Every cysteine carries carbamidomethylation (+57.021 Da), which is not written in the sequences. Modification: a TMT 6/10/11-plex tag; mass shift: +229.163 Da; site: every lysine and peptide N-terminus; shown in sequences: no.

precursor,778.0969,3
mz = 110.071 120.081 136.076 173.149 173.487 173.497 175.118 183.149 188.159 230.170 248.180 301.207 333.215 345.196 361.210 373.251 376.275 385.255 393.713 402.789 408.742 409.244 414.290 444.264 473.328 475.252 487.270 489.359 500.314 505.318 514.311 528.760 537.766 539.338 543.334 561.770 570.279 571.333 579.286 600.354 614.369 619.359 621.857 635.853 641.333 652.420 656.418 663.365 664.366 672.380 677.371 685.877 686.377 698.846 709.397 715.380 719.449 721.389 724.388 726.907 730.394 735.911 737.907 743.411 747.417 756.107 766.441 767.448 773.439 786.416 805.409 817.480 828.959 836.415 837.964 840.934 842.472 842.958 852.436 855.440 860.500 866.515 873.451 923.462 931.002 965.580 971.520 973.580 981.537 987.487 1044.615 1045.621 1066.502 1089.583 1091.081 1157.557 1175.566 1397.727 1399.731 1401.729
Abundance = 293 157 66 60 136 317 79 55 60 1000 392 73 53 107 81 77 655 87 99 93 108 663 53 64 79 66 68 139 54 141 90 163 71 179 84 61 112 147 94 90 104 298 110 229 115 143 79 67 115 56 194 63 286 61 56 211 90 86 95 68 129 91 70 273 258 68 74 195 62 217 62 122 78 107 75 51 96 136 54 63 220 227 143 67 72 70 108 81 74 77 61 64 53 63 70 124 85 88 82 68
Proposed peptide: EQLDASNSTIAILQNEK [high, 99%]
PTMs: only the fixed ones
Elemental formula: C94[13C]8H172N24[15N]2O35
Mass error: +0.1 ppm
Matched intensity: 30%
Observed mass: 2331.269 Da
Order not fixed by the main ion series: E1-Q2, S8-T9
Labelled peaks: {"whole tag": 230.170, "y1": 376.275, "y3": 619.359, "y4": 747.417, "y5": 860.500, "b5": 786.416, "b4": 715.380, "b6": 873.451, "y2": 505.318, "y4-NH3": 730.394, "b9-H2O": 1157.557, "b3": 600.354, "b9": 1175.566, "y6": 973.580, "b7": 987.487, "b2": 487.270, "y7 M+1": 1045.621, "b6-H2O": 855.440, "y7": 1044.615}
Likely interfering peptide: MNVFDTELK (2+), giving b2 475.252, y2 489.359, y4 719.449, b4 721.389, b5 836.415, y6 981.537, b7 1066.502

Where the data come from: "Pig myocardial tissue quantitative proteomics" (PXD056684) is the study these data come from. The sample comes from Sus scrofa domesticus. Sample conditions: strain: Large White; material: myocardial tissue. Cleaved with trypsin. Spectra from Orbitrap Fusion, fragmentation method HCD.